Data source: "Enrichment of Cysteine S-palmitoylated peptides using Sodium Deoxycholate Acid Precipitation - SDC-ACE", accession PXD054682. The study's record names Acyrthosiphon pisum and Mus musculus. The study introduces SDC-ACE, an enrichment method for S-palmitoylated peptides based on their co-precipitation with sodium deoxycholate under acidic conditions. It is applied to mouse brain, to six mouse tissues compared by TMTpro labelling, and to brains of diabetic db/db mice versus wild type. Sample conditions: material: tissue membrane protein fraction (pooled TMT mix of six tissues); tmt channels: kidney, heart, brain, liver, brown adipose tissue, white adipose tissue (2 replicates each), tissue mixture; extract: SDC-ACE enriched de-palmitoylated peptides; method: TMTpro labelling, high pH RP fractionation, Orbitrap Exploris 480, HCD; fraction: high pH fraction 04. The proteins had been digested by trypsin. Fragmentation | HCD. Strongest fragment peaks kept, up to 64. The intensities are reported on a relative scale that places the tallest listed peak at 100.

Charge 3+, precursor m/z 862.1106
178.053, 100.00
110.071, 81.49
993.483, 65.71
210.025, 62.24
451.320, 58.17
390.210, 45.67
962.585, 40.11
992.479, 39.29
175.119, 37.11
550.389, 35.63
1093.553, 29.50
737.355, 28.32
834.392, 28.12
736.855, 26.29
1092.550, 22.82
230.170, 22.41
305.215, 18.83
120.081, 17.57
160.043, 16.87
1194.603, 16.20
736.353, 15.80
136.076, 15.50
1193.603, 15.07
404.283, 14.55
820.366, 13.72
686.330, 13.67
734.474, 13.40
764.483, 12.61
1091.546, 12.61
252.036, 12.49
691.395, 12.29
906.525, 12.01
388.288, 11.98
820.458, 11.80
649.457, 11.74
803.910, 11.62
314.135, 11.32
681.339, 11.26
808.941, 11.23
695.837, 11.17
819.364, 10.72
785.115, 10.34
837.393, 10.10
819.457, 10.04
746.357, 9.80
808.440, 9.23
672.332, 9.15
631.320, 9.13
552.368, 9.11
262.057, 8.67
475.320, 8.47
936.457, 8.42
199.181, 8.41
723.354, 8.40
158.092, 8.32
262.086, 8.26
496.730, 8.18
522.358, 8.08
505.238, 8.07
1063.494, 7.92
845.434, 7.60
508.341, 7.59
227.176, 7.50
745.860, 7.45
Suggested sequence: ILAGC[Carbamidomethyl]TTGAM[Oxidation]AVTC[Carbamidomethyl]AQPTDVVK[TMTpro]
Conf.: 90%
Mods: carbamidomethylation on C5, oxidation on M10, carbamidomethylation on C14 and a TMTpro tag on K22 | Formula: C102[13C]7H187N27[15N]2O36S3 | Calculated monoisotopic mass: 2583.3031 Da | Precursor mass error: +2.6 ppm | Backbone bonds with an ion: 7 of 21 | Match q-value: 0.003 | Protein match: Putative mitochondrial transporter UCP3 (Ucp3, P56501) | Precursor neutral mass: 2583.310 Da
Identified fragments:
178.053, 100.00 "?"
110.071, 81.49 "?"
993.483, 65.71 "?"
210.025, 62.24 "?"
451.320, 58.17 "y1"
390.210, 45.67 "?"
962.585, 40.11 "y6"
992.479, 39.29 "?"
175.119, 37.11 "?"
550.389, 35.63 "y2"
1093.553, 29.50 "?"
737.355, 28.32 "?"
834.392, 28.12 "?"
736.855, 26.29 "?"
1092.550, 22.82 "?"
230.170, 22.41 "?"
305.215, 18.83 "intact tag"
120.081, 17.57 "?"
160.043, 16.87 "?"
1194.603, 16.20 "?"
736.353, 15.80 "?"
136.076, 15.50 "?"
1193.603, 15.07 "?"
404.283, 14.55 "?"
820.366, 13.72 "?"
686.330, 13.67 "?"
734.474, 13.40 "?"
764.483, 12.61 "y4"
1091.546, 12.61 "?"
252.036, 12.49 "?"
691.395, 12.29 "?"
906.525, 12.01 "?"
388.288, 11.98 "?"
820.458, 11.80 "?"
649.457, 11.74 "y3"
803.910, 11.62 "?"
314.135, 11.32 "?"
681.339, 11.26 "?"
808.941, 11.23 "?"
695.837, 11.17 "?"
819.364, 10.72 "?"
785.115, 10.34 "?"
837.393, 10.10 "?"
819.457, 10.04 "?"
746.357, 9.80 "?"
808.440, 9.23 "?"
672.332, 9.15 "?"
631.320, 9.13 "?"
552.368, 9.11 "?"
262.057, 8.67 "?"
475.320, 8.47 "?"
936.457, 8.42 "?"
199.181, 8.41 "a2"
723.354, 8.40 "?"
158.092, 8.32 "?"
262.086, 8.26 "?"
496.730, 8.18 "?"
522.358, 8.08 "?"
505.238, 8.07 "?"
1063.494, 7.92 "b11"
845.434, 7.60 "?"
508.341, 7.59 "?"
227.176, 7.50 "b2"
745.860, 7.45 "?"